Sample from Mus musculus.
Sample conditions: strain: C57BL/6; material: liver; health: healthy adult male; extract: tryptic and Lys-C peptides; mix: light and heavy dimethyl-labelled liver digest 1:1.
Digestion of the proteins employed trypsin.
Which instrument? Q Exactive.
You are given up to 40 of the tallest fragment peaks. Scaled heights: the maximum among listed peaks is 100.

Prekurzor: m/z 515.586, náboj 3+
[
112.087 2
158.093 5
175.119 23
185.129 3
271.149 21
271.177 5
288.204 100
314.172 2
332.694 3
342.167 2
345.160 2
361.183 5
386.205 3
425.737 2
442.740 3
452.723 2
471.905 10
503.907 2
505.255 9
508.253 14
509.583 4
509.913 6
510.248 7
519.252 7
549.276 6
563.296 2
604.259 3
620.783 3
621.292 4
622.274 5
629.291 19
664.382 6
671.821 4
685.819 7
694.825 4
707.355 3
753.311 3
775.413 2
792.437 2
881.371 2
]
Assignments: 175.12 y1 +R | 361.18 y3 +GE | 508.25 y4 +F | 664.38 y5 +K[Dimethyl] | 332.69 y5(2+) | 792.44 y6 +Q | 549.28 y9(2+) +SSM | 629.29 y10(2+) +C[Carbamidomethyl] | 707.36 y11(2+) +K[Dimethyl] | 471.91 y11(3+) | 622.27 b5 | 753.31 b6 +M | 881.37 b7 +Q | 519.25 b8(2+) +K[Dimethyl] | 621.29 b10(2+) +FG | 685.82 b11(2+) +E | 158.09 y1-NH3 | 775.41 y6-NH3 | 620.78 y10-NH3(2+) | 271.15 b2-NH3 | 604.26 b5-H2O | 510.25 b8-H2O(2+) | 509.58 p-H2O(3+) | 509.91 p-NH3(3+) | 112.09 imm(R-NH3)
Best hit: MK[Dimethyl]C[Carbamidomethyl]SSMQK[Dimethyl]FGER
Probability correct: 90%
Modified residues: dimethylation on K2, carbamidomethylation on C3 and dimethylation on K8
Chemical formula: C64H109N19O19S3
Bonds covered: 10 of 11
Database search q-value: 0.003
Precursor neutral mass: 1543.736 Da
Residues the ladder does not order: none